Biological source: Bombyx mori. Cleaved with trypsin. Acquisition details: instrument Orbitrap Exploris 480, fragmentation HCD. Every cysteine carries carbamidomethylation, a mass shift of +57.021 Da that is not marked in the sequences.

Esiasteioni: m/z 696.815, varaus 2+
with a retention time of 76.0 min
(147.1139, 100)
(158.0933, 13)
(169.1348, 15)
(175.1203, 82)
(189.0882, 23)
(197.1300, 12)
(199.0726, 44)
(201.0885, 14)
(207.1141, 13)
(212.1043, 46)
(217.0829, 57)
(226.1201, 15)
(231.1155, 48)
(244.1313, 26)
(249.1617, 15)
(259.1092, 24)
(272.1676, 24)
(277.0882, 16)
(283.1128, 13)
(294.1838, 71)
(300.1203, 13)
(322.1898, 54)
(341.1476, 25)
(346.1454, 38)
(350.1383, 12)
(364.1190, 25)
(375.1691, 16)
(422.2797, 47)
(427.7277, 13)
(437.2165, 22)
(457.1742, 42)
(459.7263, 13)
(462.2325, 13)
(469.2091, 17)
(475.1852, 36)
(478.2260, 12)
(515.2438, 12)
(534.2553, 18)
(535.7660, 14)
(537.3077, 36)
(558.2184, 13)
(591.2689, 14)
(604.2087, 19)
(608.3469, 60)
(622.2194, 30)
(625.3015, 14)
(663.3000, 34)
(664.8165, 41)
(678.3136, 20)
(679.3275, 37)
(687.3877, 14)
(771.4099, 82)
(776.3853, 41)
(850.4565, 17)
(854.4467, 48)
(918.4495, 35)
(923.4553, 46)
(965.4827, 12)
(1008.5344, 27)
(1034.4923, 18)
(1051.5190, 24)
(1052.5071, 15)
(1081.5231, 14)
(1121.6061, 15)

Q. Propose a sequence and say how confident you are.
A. (pyro)-QFSEM(ox)YADKFK
Certainty: 0.99

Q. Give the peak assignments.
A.
- 147.1139: y1
- 771.4099: y6
- 294.1838: y2
- 608.3469: y5
- 231.1155: a2
- 854.4467: y7-CH4SO
- 422.2797: y3
- 457.1742: b4-H2O
- 664.8165: p-CH4SO²⁺
- 346.1454: b3
- 537.3077: y4
- 475.1852: b4
- 918.4495: y7
- 622.2194: b5
- 364.1190: int(SEM(ox))
- 259.1092: b2
- 604.2087: b5-H2O
- 427.7277: y7-CH4SO²⁺
- 459.7263: y7²⁺
- 350.1383: int(YAD)
- 515.2438: y8-H2O²⁺

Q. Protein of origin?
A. Translation elongation factor 2 (tef2, Q1HPK6), residues 230 to 240; it is shared, with other genes numbering 1.

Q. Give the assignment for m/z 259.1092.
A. The peak at m/z 259.1092 is the ion b2, which here means the first 2 residues (QF), charge 1+.

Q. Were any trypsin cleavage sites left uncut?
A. Cleavage did not occur after K9; the total is 1.